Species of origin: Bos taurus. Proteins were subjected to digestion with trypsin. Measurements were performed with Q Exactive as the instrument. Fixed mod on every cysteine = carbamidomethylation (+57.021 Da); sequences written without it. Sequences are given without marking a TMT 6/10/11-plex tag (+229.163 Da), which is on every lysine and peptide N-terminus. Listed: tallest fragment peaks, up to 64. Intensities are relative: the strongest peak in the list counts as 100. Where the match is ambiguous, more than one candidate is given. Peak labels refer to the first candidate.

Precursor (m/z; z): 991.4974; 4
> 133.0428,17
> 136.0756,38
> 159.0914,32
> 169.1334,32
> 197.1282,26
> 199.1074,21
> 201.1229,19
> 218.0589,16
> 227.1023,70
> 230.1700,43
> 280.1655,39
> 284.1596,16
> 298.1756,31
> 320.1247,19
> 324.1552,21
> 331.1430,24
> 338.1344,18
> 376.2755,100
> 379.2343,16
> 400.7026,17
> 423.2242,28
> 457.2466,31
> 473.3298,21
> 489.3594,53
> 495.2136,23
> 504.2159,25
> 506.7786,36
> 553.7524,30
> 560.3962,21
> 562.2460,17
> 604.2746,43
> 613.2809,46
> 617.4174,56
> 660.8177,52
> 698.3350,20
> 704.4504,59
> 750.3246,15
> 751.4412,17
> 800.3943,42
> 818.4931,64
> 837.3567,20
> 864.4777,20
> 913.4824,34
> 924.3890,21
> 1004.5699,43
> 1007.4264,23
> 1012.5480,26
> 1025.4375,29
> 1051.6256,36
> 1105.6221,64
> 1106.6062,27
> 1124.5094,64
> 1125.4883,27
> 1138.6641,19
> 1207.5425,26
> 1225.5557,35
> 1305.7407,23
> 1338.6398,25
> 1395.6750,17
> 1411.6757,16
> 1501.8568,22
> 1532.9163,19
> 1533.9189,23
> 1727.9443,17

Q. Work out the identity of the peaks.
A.
y1 +K	376.2755
y2 +L	489.3594
y3 +A	560.3962
y4 +G	617.4174
y5 +S	704.4504
y6 +N	818.4931
y7 +W	1004.5699
y8 +T	1105.6221
y10 +TV	1305.7407
y12 +PV	1501.8568
y12²⁺	751.4412
y14 +PE	1727.9443
y14²⁺	864.4777
b3 +CGD	562.2460
b5 +TS	750.3246
b6 +S	837.3567
b7 +S	924.3890
b8 +T	1025.4375
b9 +V	1124.5094
b10 +T	1225.5557
b11 +L	1338.6398
b12 +G	1395.6750
b8-H2O	1007.4264
b10-H2O	1207.5425
internal PV-CO	169.1334
internal PV	197.1282
internal PE-CO	199.1074
internal TV	201.1229
internal GC	218.0589
internal PE	227.1023
internal PVT-H2O	280.1655
internal PVT	298.1756
internal SSY-H2O	320.1247
internal PEP	324.1552
internal LGC	331.1430
internal SSY	338.1344
internal PEPV	423.2242
imm(C(cam))	133.0428
imm(Y)	136.0756
imm(W)	159.0914
intact tag	230.1700

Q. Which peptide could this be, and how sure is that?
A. CGDTSSSTVTLGCLVSSYMPEPVTVTWNSGALK (high)

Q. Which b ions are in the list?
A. b3, b5, b6, b7, b8, b9, b10, b11 and b12.

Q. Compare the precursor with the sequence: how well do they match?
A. +2.2 ppm, based on a calculated m/z of 991.4952.

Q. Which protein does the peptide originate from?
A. Ig-like domain-containing protein (A0A3Q1LPG0), residues 16 to 48.

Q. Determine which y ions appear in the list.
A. y1, y2, y3, y4, y5, y6, y7, y8, y10, y12 and y14.